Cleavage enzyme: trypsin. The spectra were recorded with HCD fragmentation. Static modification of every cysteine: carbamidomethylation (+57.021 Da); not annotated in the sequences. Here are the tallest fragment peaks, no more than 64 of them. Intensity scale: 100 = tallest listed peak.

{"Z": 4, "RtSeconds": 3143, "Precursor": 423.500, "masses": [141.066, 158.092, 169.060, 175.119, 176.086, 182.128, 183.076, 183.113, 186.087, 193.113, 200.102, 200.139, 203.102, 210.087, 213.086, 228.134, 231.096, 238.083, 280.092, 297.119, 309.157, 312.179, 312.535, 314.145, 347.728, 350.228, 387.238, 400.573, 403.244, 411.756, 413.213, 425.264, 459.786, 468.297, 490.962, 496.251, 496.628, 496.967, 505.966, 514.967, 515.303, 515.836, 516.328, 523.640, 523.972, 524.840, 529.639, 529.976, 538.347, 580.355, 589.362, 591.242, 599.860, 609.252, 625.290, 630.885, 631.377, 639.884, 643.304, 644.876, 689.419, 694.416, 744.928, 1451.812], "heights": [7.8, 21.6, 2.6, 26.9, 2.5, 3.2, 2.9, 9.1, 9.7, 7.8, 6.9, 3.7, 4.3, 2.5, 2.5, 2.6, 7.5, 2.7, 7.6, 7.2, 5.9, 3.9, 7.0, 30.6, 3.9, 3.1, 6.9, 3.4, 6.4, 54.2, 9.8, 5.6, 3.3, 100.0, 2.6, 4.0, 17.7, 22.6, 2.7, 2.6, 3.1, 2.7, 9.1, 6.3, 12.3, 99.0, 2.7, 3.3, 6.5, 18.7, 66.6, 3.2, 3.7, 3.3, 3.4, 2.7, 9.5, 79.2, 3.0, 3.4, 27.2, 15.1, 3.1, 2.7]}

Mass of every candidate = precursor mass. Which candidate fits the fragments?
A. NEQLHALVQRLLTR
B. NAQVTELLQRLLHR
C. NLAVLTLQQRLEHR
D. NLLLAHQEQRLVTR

Answer: B
How many b and y ions does each candidate match? 1 for A, 17 for B, 3 for C and 3 for D.

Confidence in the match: 99%
What each peak is:
175.119  y_1
312.179  y_2
425.264  y_3
538.347  y_4
347.728  y_5^2
411.756  y_6^2
468.297  y_7^2
312.535  y_7^3
524.840  y_8^2
350.228  y_8^3
589.362  y_9^2
639.884  y_10^2
689.419  y_11^2
186.087  b_2
314.145  b_3
413.213  b_4
643.304  b_6
403.244  y_6-NH3^2
459.786  y_7-NH3^2
516.328  y_8-NH3^2
580.355  y_9-H2O^2
630.885  y_10-H2O^2
631.377  y_10-NH3^2
744.928  y_12-NH3^2
169.060  b_2-NH3
297.119  b_3-NH3
496.251  b_5-H2O
625.290  b_6-H2O
158.092  a_2
200.102  internal-AQ
200.139  internal-QV-CO
203.102  internal-TE-CO
213.086  internal-TE-H2O
228.134  internal-QV
231.096  internal-TE